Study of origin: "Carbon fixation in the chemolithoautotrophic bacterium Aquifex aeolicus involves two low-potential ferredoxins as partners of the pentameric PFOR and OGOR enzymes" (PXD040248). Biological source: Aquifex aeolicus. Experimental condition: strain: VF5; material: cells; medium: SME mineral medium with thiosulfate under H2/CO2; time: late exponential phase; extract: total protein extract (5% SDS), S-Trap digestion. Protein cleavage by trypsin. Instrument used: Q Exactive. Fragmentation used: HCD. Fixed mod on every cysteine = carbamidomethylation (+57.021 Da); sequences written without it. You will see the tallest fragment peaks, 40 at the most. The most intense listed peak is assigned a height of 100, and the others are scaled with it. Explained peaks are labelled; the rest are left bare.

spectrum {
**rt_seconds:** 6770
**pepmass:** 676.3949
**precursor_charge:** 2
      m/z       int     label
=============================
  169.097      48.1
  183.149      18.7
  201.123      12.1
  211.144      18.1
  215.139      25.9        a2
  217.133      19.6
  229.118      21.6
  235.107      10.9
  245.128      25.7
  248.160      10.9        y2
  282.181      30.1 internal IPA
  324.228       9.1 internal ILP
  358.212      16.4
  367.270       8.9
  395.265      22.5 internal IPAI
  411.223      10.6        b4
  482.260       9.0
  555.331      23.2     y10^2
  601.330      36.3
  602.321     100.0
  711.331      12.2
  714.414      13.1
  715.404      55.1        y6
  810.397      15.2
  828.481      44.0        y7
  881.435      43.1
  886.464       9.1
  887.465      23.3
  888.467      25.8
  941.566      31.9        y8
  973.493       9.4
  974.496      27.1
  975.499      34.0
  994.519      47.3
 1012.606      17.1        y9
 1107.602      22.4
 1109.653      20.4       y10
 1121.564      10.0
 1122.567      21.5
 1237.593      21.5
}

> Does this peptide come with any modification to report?
No, none.

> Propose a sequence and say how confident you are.
EIPAIILPQETK
Reliability: very strong
Probable co-eluting peptide: FPIIAVNDAYTK [z=2] - b2 245.128, b3 358.212, y4 482.260, y6 711.331, y7 810.397, y8 881.435, y9 994.519, y10 1107.602